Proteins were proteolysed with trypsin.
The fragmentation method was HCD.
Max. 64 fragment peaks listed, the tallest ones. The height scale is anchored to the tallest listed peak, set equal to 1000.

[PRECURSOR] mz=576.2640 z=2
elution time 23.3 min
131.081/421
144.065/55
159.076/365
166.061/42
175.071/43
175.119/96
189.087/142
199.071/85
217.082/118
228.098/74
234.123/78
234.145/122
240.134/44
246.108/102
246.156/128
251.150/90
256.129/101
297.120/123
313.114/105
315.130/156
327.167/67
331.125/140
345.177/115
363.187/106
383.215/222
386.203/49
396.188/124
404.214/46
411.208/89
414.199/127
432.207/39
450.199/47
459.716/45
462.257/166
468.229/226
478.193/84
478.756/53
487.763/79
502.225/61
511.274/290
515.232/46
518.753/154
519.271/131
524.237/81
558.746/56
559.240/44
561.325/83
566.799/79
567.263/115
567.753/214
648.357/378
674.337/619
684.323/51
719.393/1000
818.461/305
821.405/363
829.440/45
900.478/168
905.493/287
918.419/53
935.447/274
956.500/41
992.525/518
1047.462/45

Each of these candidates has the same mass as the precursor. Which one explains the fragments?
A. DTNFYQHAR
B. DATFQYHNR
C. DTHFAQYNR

A

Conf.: 99%
Ions assigned: 175.12 [y1], 189.09 [a2], 199.07 [b2-H2O], 217.08 [b2], 246.16 [y2], 313.11 [b3-H2O], 331.13 [b3], 383.22 [y3], 411.21 [y6(2+)], 450.20 [a4], 459.72 [y7-NH3(2+)], 468.23 [y7(2+)], 478.19 [b4], 511.27 [y4], 518.75 [y8(2+)], 567.26 [prec-H2O(2+)], 567.75 [prec-NH3(2+)], 674.34 [y5], 821.41 [y6], 918.42 [y7-NH3], 935.45 [y7]